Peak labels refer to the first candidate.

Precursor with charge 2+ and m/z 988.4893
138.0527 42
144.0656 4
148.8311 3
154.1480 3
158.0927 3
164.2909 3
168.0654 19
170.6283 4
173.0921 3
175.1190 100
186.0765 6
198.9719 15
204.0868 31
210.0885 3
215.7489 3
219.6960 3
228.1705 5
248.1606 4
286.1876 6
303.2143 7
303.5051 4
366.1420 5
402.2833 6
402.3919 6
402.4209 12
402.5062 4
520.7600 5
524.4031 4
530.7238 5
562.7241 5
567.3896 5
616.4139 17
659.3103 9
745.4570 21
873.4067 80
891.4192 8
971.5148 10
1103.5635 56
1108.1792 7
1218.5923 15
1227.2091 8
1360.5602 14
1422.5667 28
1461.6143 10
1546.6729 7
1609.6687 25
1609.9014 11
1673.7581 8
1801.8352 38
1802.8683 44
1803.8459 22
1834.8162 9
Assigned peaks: {"y(1)": 175.1190, "y(2)": 303.2143, "y(3)": 402.2833, "y(5)": 616.4139, "y(6)": 745.4570, "y(9)": 1103.5635, "y(10)": 1218.5923, "b(6)": 659.3103, "b(8)": 873.4067, "b(12)": 1360.5602, "b(13)": 1461.6143, "b(15)": 1673.7581, "y(1)-17": 158.0927, "y(2)-17": 286.1876, "y(8)-17": 971.5148, "a(2)": 173.0921, "int(VK)": 228.1705}
Peptide call: AETSNRVDDNEETIVKR [99%]
Elemental formula: C79H134N26O33 | Matched intensity: 48% | Neutral mass: 1974.964 Da

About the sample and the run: The biological source of the sample is Schistosoma mansoni. Sample conditions: material: esophageal fragment; time: adult, 45 days after mouse infection. Digestion protease: trypsin.